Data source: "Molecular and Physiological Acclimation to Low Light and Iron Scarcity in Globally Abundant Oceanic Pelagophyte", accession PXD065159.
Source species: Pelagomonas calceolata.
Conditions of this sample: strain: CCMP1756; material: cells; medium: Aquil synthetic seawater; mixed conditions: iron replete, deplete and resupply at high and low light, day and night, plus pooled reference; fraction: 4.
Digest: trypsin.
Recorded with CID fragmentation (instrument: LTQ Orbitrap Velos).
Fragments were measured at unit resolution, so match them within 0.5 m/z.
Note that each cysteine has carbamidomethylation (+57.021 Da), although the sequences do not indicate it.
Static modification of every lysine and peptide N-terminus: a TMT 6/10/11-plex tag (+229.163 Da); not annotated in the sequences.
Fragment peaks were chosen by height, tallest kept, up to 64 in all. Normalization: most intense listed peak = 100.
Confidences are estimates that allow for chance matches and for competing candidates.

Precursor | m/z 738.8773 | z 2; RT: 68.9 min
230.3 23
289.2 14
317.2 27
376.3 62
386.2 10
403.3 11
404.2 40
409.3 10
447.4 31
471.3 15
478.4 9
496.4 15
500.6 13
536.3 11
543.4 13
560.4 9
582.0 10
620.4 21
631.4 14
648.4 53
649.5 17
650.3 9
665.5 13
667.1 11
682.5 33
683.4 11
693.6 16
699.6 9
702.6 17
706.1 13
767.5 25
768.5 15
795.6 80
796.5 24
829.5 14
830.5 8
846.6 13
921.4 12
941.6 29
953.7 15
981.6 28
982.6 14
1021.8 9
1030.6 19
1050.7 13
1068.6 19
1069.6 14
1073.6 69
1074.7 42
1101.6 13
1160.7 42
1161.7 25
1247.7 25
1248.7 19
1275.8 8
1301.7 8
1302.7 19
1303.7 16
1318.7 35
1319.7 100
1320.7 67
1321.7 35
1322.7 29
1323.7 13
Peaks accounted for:
y3: 409.3
y4: 496.4
y5: 682.5
y6: 829.5
y8: 1073.6
y9: 1160.7
b1: 317.2
b2: 404.2
b4: 648.4
b5: 795.6
b6: 981.6
b7: 1068.6
b9: 1302.7
y4-18: 478.4
b7-18: 1050.7
a1: 289.2
a2: 376.3
a4: 620.4
b4 iso1: 649.5
y5 iso1: 683.4
b5 iso1: 796.5
y6 iso1: 830.5
b6 iso1: 982.6
b7 iso1: 1069.6
y8 iso1: 1074.7
y9 iso1: 1161.7
b9 iso1: 1303.7
Candidate: SSPFFWSFSR
Confidence in the match: 0.99
Mods: only the fixed ones; Precursor error: +0.0 ppm; Bond coverage: 7 of 9; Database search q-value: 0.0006; Protein: Plastid lipid-associated protein/fibrillin conserved domain-containing protein (PECAL_4P23360, A0A8J2SQR9); Taxon: Pelagomonas calceolata; Measured neutral mass: 1475.740 Da; Stretches of unproven order: P3-F4, F8-S9